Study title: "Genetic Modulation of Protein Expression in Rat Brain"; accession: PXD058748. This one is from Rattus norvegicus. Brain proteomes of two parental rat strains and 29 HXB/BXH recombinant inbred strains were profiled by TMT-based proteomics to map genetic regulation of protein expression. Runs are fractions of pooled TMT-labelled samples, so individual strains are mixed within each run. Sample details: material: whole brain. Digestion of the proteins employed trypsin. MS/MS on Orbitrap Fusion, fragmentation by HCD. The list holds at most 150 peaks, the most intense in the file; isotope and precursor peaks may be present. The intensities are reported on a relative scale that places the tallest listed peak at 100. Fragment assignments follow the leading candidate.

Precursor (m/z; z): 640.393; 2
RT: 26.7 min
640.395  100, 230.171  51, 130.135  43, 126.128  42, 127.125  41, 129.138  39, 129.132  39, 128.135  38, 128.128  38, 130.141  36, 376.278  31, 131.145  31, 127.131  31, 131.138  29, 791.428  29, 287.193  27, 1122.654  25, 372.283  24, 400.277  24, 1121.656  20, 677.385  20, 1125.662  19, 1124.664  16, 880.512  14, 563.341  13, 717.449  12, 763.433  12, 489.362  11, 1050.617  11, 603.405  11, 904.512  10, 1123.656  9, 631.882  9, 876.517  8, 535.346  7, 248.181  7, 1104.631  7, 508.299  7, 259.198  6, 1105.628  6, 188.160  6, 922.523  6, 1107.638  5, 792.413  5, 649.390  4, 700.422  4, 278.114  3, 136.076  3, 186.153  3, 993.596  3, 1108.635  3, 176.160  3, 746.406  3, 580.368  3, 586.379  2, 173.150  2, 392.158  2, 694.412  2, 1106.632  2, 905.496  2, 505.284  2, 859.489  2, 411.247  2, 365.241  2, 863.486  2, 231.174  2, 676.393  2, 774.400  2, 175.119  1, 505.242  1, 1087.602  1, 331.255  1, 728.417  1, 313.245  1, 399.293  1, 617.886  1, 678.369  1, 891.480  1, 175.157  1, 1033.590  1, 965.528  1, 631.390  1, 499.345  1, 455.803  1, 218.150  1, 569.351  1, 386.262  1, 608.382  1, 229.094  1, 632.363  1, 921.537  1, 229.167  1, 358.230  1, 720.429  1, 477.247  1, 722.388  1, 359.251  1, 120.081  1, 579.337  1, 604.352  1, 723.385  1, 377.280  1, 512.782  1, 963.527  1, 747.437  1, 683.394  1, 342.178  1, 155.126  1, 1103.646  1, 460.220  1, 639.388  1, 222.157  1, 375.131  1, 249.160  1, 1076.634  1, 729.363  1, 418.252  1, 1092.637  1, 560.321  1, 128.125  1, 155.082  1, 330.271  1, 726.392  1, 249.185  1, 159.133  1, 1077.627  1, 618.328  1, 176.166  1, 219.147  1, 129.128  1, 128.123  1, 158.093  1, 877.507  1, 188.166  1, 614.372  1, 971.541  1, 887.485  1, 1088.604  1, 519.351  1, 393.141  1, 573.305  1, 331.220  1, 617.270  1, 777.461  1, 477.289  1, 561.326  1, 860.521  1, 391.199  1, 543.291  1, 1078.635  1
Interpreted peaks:
| m/z | ion |
|---|---|
| 640.395 | p²⁺ |
| 230.171 | tag ion |
| 130.135 | tag reporter |
| 126.128 | tag reporter |
| 127.125 | tag reporter |
| 129.138 | tag reporter |
| 129.132 | tag reporter |
| 128.135 | tag reporter |
| 128.128 | tag reporter |
| 130.141 | tag reporter |
| 376.278 | y1 |
| 131.145 | tag reporter |
| 127.131 | tag reporter |
| 131.138 | tag reporter |
| 791.428 | b5 |
| 287.193 | b1 |
| 372.283 | a2 |
| 400.277 | b2 |
| 677.385 | b4 |
| 880.512 | y5 |
| 563.341 | b3 |
| 717.449 | y4 |
| 763.433 | a5 |
| 489.362 | y2 |
| 603.405 | y3 |
| 904.512 | b6 |
| 631.882 | p-NH3²⁺ |
| 876.517 | a6 |
| 535.346 | a3 |
| 259.198 | a1 |
| 649.390 | a4 |
| 700.422 | y4-NH3 |
| 278.114 | internal YN |
| 136.076 | imm(Y) |
| 993.596 | y6 |
| 586.379 | y3-NH3 |
| 392.158 | internal YNN |
| 863.486 | y5-NH3 |
| 231.174 | tag ion iso1 |
| 774.400 | b5-NH3 |
| 505.242 | internal IYNN |
| 631.390 | p-H2O²⁺ |
| 229.094 | internal NN |
| 359.251 | y1-NH3 |
| 377.280 | y1 iso1 |
| 342.178 | internal NNI |
| 128.125 | tag reporter |
| 129.128 | tag reporter |
| 128.123 | tag reporter |
| 887.485 | b6-NH3 |
| 391.199 | internal IYN |
Possible sequences:
  [TMT6plex]-GIYNNIK[TMT6plex] | very high, 99%
Chemical formula: C53[13C]8H100N12[15N]2O15 | Monoisotopic mass: 1278.7702 Da | Matched intensity: 78% | Bonds covered: 6 of 6 | From protein: Calcium-transporting ATPase type 2C member 1 (Atp2c1, Q64566) | Protein's organism: Rattus norvegicus | Observed mass: 1278.771 Da